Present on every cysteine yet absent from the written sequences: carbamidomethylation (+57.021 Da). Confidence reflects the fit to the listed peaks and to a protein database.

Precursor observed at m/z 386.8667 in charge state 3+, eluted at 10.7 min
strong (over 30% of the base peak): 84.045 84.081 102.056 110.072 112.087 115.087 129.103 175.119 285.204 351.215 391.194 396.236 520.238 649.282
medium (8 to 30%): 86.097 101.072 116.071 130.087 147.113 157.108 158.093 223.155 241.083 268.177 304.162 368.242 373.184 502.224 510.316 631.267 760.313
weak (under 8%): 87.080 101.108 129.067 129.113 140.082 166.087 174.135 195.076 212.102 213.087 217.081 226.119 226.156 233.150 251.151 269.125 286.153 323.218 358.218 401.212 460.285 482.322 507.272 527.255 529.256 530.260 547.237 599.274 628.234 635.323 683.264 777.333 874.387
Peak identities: y1 +R 175.119 | y2 +E 304.162 | y3 +S 391.194 | y4 +E 520.238 | y5 +E 649.282 | y6 +Q 777.333 | y7 +P 874.387 | b2 +RK 285.204 | b4 +PQ 510.316 | y1-18 157.108 | y1-17 158.093 | y2-18 286.153 | y3-18 373.184 | y4-18 502.224 | y5-18 631.267 | y6-17 760.313 | b2-17 268.177 | a1 129.113 | a4 482.322 | E-18 immonium 84.045 | K-17 immonium 84.081 | Q immonium 101.072 | K immonium 101.108 | E immonium 102.056 | R-17 immonium 112.087
Call: RKPQEESER (0.99)
Formula: C46H79N17O18; Calculated mass: 1157.5789 Da; Error: -0.5 ppm; Share of listed intensity explained: 61%; Bonds covered: 7 of 8; Protein match: DNA (cytosine-5)-methyltransferase 1 (DNMT1, P26358); Location: 178-186; Precursor neutral mass: 1157.578 Da

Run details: Organism(s): Homo sapiens. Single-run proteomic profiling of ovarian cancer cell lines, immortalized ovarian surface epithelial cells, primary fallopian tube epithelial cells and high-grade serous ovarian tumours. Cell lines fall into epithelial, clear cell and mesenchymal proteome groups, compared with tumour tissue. Sample conditions: material: cell line; strain: CAOV3. Proteins were subjected to digestion with trypsin. Fragmentation by HCD.